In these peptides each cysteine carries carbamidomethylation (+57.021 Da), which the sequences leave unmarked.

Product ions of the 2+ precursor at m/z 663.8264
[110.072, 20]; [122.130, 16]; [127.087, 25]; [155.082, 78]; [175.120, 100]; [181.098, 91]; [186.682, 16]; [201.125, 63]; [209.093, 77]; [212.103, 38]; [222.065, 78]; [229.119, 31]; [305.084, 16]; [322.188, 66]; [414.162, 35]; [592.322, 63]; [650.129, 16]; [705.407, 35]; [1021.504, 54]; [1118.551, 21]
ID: [Gln->pyro-Glu]-QPPGGSDLGNVFR - high, 99%
Mods: cyclisation to pyroglutamate on the N-terminus
Molecular formula: C58H87N17O19
Monoisotopic mass: 1325.6364 Da
Intensity explained: 81%
Bond coverage: 6 of 12
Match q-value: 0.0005
Species: Sordaria macrospora
Residues whose order the peaks leave open: Q1-P2, G4-D7, G9-V11
What each peak is: y1 (175.120), y2 (322.188), y5 (592.322), y6 (705.407), y10 (1021.504), b2 (209.093), a2 (181.098), PG-CO internal (127.087), PG internal (155.082), DL-CO internal (201.125), PGG internal (212.103), DL internal (229.119), PGGSD internal (414.162)

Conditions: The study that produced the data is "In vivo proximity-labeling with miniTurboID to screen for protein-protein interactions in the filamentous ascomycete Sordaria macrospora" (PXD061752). The sample analysed here came from Sordaria macrospora. Experimental condition: material: mycelium, biotin affinity-enriched proteins; medium: Biomalt maize medium. Cleaved with trypsin. The mass spectrometer used for acquisition was Q Exactive HF. The software merged each recognised isotope cluster into one peak at charge 1.